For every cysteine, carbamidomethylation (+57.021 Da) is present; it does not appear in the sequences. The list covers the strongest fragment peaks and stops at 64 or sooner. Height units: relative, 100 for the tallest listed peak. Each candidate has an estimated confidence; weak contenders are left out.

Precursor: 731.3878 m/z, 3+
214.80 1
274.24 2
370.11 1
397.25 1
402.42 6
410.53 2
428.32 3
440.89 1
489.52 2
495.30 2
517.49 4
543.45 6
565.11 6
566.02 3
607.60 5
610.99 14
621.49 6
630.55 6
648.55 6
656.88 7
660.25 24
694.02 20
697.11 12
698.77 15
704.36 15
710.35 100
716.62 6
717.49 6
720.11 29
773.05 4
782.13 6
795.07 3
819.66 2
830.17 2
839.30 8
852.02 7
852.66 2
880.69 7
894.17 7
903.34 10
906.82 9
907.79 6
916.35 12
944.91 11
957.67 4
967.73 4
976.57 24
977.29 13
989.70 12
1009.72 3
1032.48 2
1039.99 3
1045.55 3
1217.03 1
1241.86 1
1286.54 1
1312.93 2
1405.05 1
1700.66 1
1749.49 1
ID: no reliable match
Precursor neutral mass: 2191.142 Da

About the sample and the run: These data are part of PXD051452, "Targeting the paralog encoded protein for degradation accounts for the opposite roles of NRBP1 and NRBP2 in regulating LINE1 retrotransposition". The biological material was derived from Homo sapiens. Conditions of this sample: strain: MCF-7; material: cells; extract: immunoprecipitate, in-gel trypsin digest. The sample was digested using trypsin. Fragment m/z values are accurate only to about 0.5.